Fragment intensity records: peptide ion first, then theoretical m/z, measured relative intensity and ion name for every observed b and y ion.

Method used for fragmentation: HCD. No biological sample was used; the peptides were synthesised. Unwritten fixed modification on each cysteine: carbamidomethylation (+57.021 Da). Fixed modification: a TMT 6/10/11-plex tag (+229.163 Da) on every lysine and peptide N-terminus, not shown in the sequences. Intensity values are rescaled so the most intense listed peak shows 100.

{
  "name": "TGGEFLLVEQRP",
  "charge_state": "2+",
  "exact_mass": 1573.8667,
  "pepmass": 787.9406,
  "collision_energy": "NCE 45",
  "mzs": [116.071, 272.172, 331.218, 388.239, 400.230, 445.261, 529.273, 574.303, 628.341, 721.372, 730.409, 741.425, 834.456, 854.509, 947.540, 1001.578, 1046.608, 1175.651, 1244.663],
  "intensities": [20.0, 15.0, 19.0, 10.0, 57.0, 15.0, 7.0, 77.0, 5.0, 100.0, 2.0, 4.0, 80.0, 4.0, 29.0, 7.0, 5.0, 3.0, 5.0],
  "ion": ["y1", "y2", "b1", "b2", "y3", "b3", "y4", "b4", "y5", "b5", "b11++", "y6", "b6", "y7", "b7", "y8", "b8", "b9", "y11"]
}

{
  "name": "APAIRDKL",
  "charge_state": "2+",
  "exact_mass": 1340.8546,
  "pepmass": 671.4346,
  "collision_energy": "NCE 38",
  "mzs": [301.207, 398.260, 427.258, 469.297, 489.360, 521.335, 582.381, 604.387, 605.887, 738.482, 760.488, 853.509, 944.609, 1041.662],
  "intensities": [100.0, 3.0, 13.0, 8.0, 62.0, 36.0, 6.0, 15.0, 14.0, 6.0, 5.0, 32.0, 3.0, 76.0],
  "ion": ["b1", "b2", "b6++", "b3", "y2", "y7++", "b4", "y3", "b7++", "b5", "y4", "b6", "y6", "y7"]
}

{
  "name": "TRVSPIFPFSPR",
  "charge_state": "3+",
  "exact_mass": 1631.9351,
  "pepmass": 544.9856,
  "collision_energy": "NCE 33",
  "mzs": [175.119, 244.163, 293.697, 302.166, 337.213, 359.204, 375.700, 385.740, 442.282, 506.272, 515.816, 564.342, 603.325, 637.877, 681.393, 729.919, 750.393, 883.556, 960.530, 1030.625],
  "intensities": [20.0, 9.0, 3.0, 28.0, 20.0, 9.0, 10.0, 6.0, 43.0, 16.0, 72.0, 16.0, 100.0, 23.0, 37.0, 6.0, 26.0, 16.0, 15.0, 9.0],
  "ion": ["y1", "b2++", "b3++", "y5++", "b4++", "y3", "y6++", "b5++", "b6++", "y4", "b7++", "b8++", "y5", "b9++", "b10++", "b11++", "y6", "b6", "y8", "b7"]
}

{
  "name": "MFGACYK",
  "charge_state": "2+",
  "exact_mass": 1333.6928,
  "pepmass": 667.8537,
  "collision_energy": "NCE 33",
  "mzs": [361.211, 376.276, 487.752, 508.279, 539.339, 565.301, 636.338, 699.370, 770.407, 796.368, 827.428, 959.432, 974.497],
  "intensities": [100.0, 39.0, 2.0, 39.0, 30.0, 19.0, 26.0, 33.0, 16.0, 20.0, 55.0, 10.0, 70.0],
  "ion": ["b1", "y1", "y6++", "b2", "y2", "b3", "b4", "y3", "y4", "b5", "y5", "b6", "y6"]
}

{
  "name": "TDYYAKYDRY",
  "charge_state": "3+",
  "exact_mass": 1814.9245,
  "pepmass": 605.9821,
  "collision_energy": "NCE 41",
  "mzs": [182.081, 331.218, 338.182, 446.245, 453.209, 522.787, 600.837, 604.319, 609.308, 616.273, 682.369, 685.851, 739.882, 772.371, 843.409, 1044.568, 1207.631],
  "intensities": [12.0, 13.0, 57.0, 100.0, 10.0, 8.0, 30.0, 34.0, 65.0, 9.0, 7.0, 18.0, 38.0, 32.0, 20.0, 11.0, 6.0],
  "ion": ["y1", "b1", "y2", "b2", "y3", "y6++", "b6++", "y7++", "b3", "y4", "b7++", "y8++", "b8++", "b4", "b5", "y6", "y7"]
}

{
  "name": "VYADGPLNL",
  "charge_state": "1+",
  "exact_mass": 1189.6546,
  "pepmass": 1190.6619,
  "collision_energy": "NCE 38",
  "mzs": [246.145, 329.239, 456.282, 492.302, 563.339, 678.366, 735.387, 832.440, 945.524, 1059.567],
  "intensities": [5.0, 95.0, 3.0, 64.0, 26.0, 100.0, 29.0, 7.0, 5.0, 3.0],
  "ion": ["y2", "b1", "y4", "b2", "b3", "b4", "b5", "b6", "b7", "b8"]
}

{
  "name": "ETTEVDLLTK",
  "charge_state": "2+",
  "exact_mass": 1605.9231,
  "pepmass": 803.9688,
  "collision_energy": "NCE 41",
  "mzs": [359.213, 376.276, 460.260, 477.323, 561.308, 590.407, 690.351, 703.492, 789.419, 818.518, 904.446, 917.587, 1017.530, 1046.630, 1130.614, 1147.677, 1231.662, 1248.725],
  "intensities": [38.0, 37.0, 17.0, 40.0, 16.0, 22.0, 52.0, 34.0, 14.0, 17.0, 100.0, 11.0, 27.0, 7.0, 12.0, 6.0, 3.0, 7.0],
  "ion": ["b1", "y1", "b2", "y2", "b3", "y3", "b4", "y4", "b5", "y5", "b6", "y6", "b7", "y7", "b8", "y8", "b9", "y9"]
}

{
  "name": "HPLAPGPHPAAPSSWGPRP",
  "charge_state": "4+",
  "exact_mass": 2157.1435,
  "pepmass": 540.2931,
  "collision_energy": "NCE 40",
  "mzs": [116.071, 184.118, 232.645, 272.172, 289.187, 324.705, 367.229, 369.224, 401.742, 425.910, 426.246, 442.225, 464.282, 518.798, 567.325, 577.366, 602.843, 612.325, 638.362, 648.403, 699.357, 707.355, 730.404, 755.881, 786.389, 791.400, 802.477, 883.442, 954.479, 1025.516, 1036.589, 1122.569],
  "intensities": [4.0, 6.0, 6.0, 4.0, 12.0, 21.0, 100.0, 13.0, 22.0, 2.0, 40.0, 4.0, 7.0, 22.0, 8.0, 12.0, 21.0, 12.0, 17.0, 24.0, 13.0, 3.0, 3.0, 11.0, 14.0, 3.0, 10.0, 27.0, 12.0, 11.0, 4.0, 33.0],
  "ion": ["y1", "b1++", "b2++", "y2", "b3++", "b4++", "b1", "y3", "b6++", "b11+++", "y4", "y8++", "b2", "b8++", "b9++", "b3", "b10++", "y5", "b11++", "b4", "y6", "y14++", "b13++", "y15++", "y7", "y16++", "b6", "y8", "y9", "y10", "b8", "y11"]
}

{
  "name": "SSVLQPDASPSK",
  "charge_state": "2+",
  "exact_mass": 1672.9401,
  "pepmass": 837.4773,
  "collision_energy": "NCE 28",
  "mzs": [317.202, 376.276, 404.234, 463.308, 465.758, 503.303, 560.361, 616.387, 647.393, 718.430, 744.445, 833.457, 930.509, 956.525, 1027.562, 1058.568, 1114.594, 1171.652, 1270.720, 1357.752],
  "intensities": [11.0, 10.0, 14.0, 1.0, 2.0, 37.0, 43.0, 44.0, 15.0, 44.0, 100.0, 4.0, 76.0, 21.0, 5.0, 9.0, 8.0, 9.0, 2.0, 2.0],
  "ion": ["b1", "y1", "b2", "y2", "y7++", "b3", "y3", "b4", "y4", "y5", "b5", "y6", "y7", "b7", "b8", "y8", "b9", "y9", "y10", "y11"]
}

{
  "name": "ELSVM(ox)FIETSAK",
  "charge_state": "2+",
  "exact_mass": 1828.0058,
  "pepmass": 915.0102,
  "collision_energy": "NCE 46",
  "mzs": [359.213, 376.276, 447.313, 472.297, 534.345, 559.329, 635.393, 658.397, 679.365, 764.435, 805.433, 877.519, 1024.588, 1065.585],
  "intensities": [100.0, 30.0, 17.0, 46.0, 20.0, 67.0, 13.0, 23.0, 3.0, 7.0, 3.0, 2.0, 2.0, 3.0],
  "ion": ["b1", "y1", "y2", "b2", "y3", "b3", "y4", "b4", "y10++", "y5", "b5", "y6", "y7", "b7"]
}